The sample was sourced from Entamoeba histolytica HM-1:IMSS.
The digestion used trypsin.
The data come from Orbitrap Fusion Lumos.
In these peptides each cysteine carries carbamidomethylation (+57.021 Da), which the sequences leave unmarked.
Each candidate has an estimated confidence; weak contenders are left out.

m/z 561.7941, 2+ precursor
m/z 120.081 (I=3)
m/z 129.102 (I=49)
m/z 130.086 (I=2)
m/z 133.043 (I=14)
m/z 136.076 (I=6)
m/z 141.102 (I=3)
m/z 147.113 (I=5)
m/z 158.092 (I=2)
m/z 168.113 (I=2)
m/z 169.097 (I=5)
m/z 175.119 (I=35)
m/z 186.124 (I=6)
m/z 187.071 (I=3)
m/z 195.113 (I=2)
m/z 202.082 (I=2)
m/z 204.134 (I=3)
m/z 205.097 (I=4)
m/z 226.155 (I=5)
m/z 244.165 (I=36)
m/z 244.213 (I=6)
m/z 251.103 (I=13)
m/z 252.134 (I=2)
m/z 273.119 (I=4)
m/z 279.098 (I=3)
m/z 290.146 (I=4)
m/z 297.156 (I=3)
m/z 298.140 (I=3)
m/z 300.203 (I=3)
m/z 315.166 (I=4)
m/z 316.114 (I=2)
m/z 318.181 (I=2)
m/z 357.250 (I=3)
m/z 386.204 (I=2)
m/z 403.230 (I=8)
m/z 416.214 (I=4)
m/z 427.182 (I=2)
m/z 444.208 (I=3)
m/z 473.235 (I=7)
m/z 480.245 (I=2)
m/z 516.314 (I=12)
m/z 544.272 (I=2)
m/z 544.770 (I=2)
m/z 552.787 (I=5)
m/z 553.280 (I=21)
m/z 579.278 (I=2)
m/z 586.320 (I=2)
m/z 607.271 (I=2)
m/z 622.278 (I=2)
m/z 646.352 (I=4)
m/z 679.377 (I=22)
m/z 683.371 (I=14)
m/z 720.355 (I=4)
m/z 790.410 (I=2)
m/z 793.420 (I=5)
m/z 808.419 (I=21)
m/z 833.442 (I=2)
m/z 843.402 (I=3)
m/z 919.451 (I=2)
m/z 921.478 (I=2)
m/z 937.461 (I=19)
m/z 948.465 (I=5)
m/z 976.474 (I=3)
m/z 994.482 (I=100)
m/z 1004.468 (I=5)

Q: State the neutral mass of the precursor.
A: 1121.574 Da, where the mass equals 2 times (m/z − 1.00728).

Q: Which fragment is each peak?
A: 175.119 (y1); 290.146 (y2); 403.230 (y3); 516.314 (y4); 679.377 (y5); 808.419 (y6); 937.461 (y7); 994.482 (y8); 186.124 (b2); 315.166 (b3); 444.208 (b4); 607.271 (b5); 720.355 (b6); 833.442 (b7); 948.465 (b8); 158.092 (y1-NH3); 273.119 (y2-NH3); 386.204 (y3-NH3); 790.410 (y6-H2O); 919.451 (y7-H2O); 976.474 (y8-H2O); 168.113 (b2-H2O); 169.097 (b2-NH3); 297.156 (b3-H2O); 298.140 (b3-NH3); 427.182 (b4-NH3); 416.214 (a4); 579.278 (a5); 552.787 (precursor-H2O++); 553.280 (precursor-NH3++); 187.071 (internal GE); 316.114 (internal GEE); 136.076 (Y immonium)

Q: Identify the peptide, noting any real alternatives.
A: KGEEYLLDR
Confidence: near certain, 99%

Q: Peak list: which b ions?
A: b2, b3, b4, b5, b6, b7 and b8.